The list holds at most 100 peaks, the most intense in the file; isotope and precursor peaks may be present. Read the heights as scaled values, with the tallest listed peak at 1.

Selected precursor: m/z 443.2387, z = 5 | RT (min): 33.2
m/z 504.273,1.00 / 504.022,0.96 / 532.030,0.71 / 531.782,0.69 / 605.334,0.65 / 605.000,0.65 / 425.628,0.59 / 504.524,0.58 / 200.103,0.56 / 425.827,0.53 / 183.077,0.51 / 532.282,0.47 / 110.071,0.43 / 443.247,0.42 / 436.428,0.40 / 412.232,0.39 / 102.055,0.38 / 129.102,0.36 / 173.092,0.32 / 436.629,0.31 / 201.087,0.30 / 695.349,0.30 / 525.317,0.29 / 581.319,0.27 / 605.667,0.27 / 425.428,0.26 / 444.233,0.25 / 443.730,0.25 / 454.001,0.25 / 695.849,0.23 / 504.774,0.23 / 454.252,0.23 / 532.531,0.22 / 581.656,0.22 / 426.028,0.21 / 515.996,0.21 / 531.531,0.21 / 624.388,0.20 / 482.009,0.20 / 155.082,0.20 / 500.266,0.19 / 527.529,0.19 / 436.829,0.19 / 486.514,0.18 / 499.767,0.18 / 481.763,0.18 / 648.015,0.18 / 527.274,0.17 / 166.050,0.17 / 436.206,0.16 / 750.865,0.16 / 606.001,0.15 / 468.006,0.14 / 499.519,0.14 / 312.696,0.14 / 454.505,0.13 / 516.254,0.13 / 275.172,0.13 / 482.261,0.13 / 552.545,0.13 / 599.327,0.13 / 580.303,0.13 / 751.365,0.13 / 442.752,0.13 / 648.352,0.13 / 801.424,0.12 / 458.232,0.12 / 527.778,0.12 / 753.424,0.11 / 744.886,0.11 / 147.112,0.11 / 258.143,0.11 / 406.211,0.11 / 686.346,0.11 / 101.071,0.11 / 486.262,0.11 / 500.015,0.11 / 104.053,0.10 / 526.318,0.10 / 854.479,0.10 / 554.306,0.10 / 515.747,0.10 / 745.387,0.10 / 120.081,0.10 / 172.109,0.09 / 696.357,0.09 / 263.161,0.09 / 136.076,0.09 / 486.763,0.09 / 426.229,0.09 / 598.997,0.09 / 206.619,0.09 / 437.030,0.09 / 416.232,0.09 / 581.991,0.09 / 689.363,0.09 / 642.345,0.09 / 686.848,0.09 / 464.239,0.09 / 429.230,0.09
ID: AQAEASKRPPGHGATEVLHQK - 0.99
Modified residues: none
Calculated mass: 2211.1509 Da
Share of listed intensity explained: 34%
Bonds covered: 12 of 20
Precursor neutral mass: 2211.157 Da
Residues the ladder does not order: A1-Q2, S6-K7, R8-A14
Peak identities: [(101.07, "immonium Q"), (102.06, "immonium E"), (110.07, "immonium H"), (129.10, "y1-H2O"), (147.11, "y1"), (172.11, "a2"), (183.08, "b2-NH3"), (200.10, "b2"), (206.62, "y3^2"), (258.14, "y2-NH3"), (263.16, "y4^2"), (275.17, "y2"), (312.70, "y5^2"), (412.23, "y3"), (443.25, "int(TEVL)"), (454.25, "y8-H2O^2"), (525.32, "y4"), (526.32, "y4 13C"), (580.30, "y11-NH3^2"), (581.32, "y16^3"), (581.66, "y16^3 13C"), (581.99, "y16^3 13C2"), (605.00, "y17^3"), (605.33, "y17^3 13C"), (605.67, "y17^3 13C2"), (606.00, "y17^3 13C3"), (624.39, "y5"), (648.02, "y18^3"), (648.35, "y18^3 13C"), (686.35, "b7"), (689.36, "b20^3"), (753.42, "y6"), (854.48, "y7")]

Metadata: Experimental condition: material: tempeh; extract: SDS lysate, S-Trap tryptic peptides. Protease used: trypsin. Instrument: Orbitrap Exploris 480 (fragmentation by HCD).